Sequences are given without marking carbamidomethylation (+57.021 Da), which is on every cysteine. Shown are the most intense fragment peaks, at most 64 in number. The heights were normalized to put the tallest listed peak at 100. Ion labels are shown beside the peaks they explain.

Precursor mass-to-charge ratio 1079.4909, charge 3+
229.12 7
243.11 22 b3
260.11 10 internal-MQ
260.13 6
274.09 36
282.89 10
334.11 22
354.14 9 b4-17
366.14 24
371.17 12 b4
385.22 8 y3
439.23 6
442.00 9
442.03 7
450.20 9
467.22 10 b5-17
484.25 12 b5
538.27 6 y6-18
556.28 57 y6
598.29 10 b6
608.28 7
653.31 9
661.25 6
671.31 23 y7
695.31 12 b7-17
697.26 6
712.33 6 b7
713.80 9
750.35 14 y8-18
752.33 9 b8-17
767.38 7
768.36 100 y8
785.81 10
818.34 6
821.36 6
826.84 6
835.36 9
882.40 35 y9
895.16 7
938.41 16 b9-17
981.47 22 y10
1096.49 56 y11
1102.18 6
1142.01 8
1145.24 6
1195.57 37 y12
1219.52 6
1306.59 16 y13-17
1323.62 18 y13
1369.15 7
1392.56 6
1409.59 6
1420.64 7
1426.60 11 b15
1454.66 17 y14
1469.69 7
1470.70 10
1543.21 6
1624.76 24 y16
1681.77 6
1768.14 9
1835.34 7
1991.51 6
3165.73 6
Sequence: AGNQLNNGWGDGGNAWGLMQVDVNPN[Deamidated]GGGHTK (near certain)
Monoisotopic mass: 3235.4490 Da | Error: +0.6 ppm | Intensity explained: 63% | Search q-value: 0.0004 | Measured neutral mass: 3235.451 Da

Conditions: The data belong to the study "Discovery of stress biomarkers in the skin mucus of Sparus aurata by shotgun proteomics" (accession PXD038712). Sample organism: Sparus aurata. Conditions of this sample: material: skin mucus; treatment: hypoxia. Digestion was done with trypsin. MS instrument: Q Exactive.